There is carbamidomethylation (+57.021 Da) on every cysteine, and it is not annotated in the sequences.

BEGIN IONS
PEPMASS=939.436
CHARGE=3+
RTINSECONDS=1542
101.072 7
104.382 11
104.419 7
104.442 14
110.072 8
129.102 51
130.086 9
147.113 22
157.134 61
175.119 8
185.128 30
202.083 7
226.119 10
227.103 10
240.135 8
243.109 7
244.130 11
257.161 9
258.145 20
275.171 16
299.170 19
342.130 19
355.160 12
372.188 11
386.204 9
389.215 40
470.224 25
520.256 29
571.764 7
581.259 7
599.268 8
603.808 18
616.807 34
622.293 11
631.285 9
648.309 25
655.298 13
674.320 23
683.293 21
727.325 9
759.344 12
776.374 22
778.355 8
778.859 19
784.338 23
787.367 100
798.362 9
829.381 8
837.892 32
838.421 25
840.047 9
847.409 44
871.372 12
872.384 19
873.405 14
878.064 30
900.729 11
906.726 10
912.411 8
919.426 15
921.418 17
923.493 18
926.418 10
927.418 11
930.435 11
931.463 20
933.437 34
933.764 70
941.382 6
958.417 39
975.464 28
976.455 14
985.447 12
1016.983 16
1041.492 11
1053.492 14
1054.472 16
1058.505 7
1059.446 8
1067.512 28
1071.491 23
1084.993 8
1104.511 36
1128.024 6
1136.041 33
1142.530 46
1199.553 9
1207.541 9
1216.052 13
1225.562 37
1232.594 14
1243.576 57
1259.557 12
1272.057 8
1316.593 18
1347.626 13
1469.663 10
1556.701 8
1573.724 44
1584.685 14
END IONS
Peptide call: AINSCHTSSLATPEDKEQAQQMNQK, 99%
Matched intensity: 85%; Protein match: Prolactin (PRL, P01236); Neutral mass: 2815.286 Da; Order not shown by the fragments: A1-I2, P13-E14
Identified fragments:
147.113 y1
275.171 y2
389.215 y3
520.256 y4
648.309 y5
776.374 y6
847.409 y7
975.464 y8
1104.511 y9
1232.594 y10
616.807 y10²⁺
1347.626 y11
674.320 y11²⁺
1573.724 y13
787.367 y13²⁺
837.892 y14²⁺
873.405 y15²⁺
1016.983 y18²⁺
1067.512 y19²⁺
1136.041 y20²⁺
1216.052 y21²⁺
1259.557 y22²⁺
840.047 y22³⁺
1316.593 y23²⁺
878.064 y23³⁺
185.128 b2
299.170 b3
386.204 b4
683.293 b6
784.338 b7
871.372 b8
958.417 b9
1071.491 b10
1142.530 b11
571.764 b11²⁺
1243.576 b12
622.293 b12²⁺
1469.663 b14
1584.685 b15
921.418 b17²⁺
985.447 b18²⁺
1084.993 b20²⁺
129.102 y1-H2O
130.086 y1-NH3
257.161 y2-H2O
258.145 y2-NH3
372.188 y3-NH3
631.285 y5-NH3
759.344 y6-NH3
1556.701 y13-NH3
778.355 y13-H2O²⁺
778.859 y13-NH3²⁺
829.381 y14-NH3²⁺
1058.505 y19-H2O²⁺
1207.541 y21-NH3²⁺
941.382 b9-NH3
1053.492 b10-H2O
1054.472 b10-NH3
1225.562 b12-H2O
912.411 b17-H2O²⁺
976.455 b18-H2O²⁺
157.134 a2
655.298 a6
933.437 precursor-H2O³⁺
933.764 precursor-NH3³⁺
202.083 internal NS
227.103 internal PE
243.109 internal NQ
244.130 internal DK
342.130 internal PED
470.224 internal PEDK
599.268 internal PEDKE
727.325 internal PEDKEQ
101.072 Imm-Q
110.072 Imm-H

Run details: Species sampled: Homo sapiens. Sample conditions: material: tumor tissue; clinical group: adamantinomatous craniopharyngioma. The proteins were cleaved with trypsin. Instrument: Q Exactive Plus, HCD.